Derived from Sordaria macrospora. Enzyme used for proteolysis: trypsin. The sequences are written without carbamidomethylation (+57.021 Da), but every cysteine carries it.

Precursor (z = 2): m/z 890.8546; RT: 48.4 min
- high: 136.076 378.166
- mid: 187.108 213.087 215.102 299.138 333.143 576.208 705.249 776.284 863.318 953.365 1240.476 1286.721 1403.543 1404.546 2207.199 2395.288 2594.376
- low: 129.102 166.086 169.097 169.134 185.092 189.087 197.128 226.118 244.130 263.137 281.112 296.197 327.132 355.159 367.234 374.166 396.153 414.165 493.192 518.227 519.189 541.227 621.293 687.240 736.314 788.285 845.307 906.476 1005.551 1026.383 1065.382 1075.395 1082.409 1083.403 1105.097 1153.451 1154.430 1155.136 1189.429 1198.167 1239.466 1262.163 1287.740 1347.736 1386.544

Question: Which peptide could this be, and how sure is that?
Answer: DVYYSAEGCDKDPDF 99%

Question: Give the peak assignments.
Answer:
166.086,y1
281.112,y2
493.192,y4
621.293,y5
736.314,y6
953.365,y8
1082.409,y9
1153.451,y10
1240.476,y11
215.102,b2
378.166,b3
541.227,b4
1403.543,b12
1065.382,y9-NH3
187.108,a2
185.092,int DP-CO
213.087,int DP
244.130,int DK
263.137,int VY
299.138,int YY-CO
327.132,int YY
396.153,int YYS-H2O
414.165,int YYS
519.189,int CDKD
136.076,imm. Y
1083.403,y9 M+1
1404.546,b12 M+1

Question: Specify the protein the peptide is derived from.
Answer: Uncharacterized protein (SMACR_05495, A0A8S8ZTU5), residues 185 to 199.

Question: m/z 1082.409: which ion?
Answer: The ion at m/z 1082.409 is y9, corresponding to the last 9 residues (EGCDKDPDF), charge 1+.